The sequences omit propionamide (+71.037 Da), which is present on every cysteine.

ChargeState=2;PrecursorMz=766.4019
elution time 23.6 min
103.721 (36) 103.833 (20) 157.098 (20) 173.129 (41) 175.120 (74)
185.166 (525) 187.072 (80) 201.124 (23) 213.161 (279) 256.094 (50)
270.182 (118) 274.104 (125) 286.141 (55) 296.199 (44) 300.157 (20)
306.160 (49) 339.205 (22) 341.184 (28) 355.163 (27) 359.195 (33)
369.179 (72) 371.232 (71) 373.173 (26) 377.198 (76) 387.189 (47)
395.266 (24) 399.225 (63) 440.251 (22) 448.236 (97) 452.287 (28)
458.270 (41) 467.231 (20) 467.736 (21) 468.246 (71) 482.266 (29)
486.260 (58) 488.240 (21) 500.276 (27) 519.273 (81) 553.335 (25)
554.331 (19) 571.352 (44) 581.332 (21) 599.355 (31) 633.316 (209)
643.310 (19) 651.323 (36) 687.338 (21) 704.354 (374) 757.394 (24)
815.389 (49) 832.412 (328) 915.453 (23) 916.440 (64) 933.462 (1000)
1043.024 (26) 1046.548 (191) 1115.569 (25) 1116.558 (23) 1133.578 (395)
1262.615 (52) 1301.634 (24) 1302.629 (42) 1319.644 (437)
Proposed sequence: LVGESITQANAAAMR
Estimated confidence: very high, 99%
Modifications: none
Chemical formula: C63H110N20O22S
Calculated mass: 1530.7824 Da
Intensity explained: 88%
Bonds covered: 13 of 14
Observed mass: 1530.789 Da
Order not shown by the fragments: L1-V2
Explained peaks: 157.098 int(VG); 173.129 int(SI-CO); 175.120 y1; 185.166 a2; 187.072 int(GE); 201.124 int(SI); 213.161 b2; 256.094 int(GES-H2O); 270.182 b3; 274.104 int(GES); 286.141 int(VGE); 306.160 y2; 371.232 a4; 373.173 int(VGES); 377.198 y3; 387.189 int(GESI); 399.225 b4; 448.236 y4; 467.231 y9^2; 467.736 y9^2 13C; 468.246 b5-H2O; 486.260 b5; 519.273 y5; 581.332 b6-H2O; 633.316 y6; 651.323 y13-H2O^2; 704.354 y7; 757.394 precursor-H2O^2; 815.389 y8-NH3; 832.412 y8; 915.453 y9-H2O; 916.440 y9-NH3; 933.462 y9; 1046.548 y10; 1115.569 y11-H2O; 1116.558 y11-NH3; 1133.578 y11; 1262.615 y12; 1301.634 y13-H2O; 1319.644 y13

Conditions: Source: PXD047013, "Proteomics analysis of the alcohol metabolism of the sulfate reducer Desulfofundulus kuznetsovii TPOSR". The sample was sourced from Desulfofundulus sp. TPOSR. Sample conditions: strain: TPOSR (DSM 110707); genome: GCF_011393055.1; material: cells; treatment: lactate (20 mM) as electron donor; time: mid-exponential phase. The digest was prepared with trypsin. Note that the data were acquired on Orbitrap Exploris 480 with HCD fragmentation.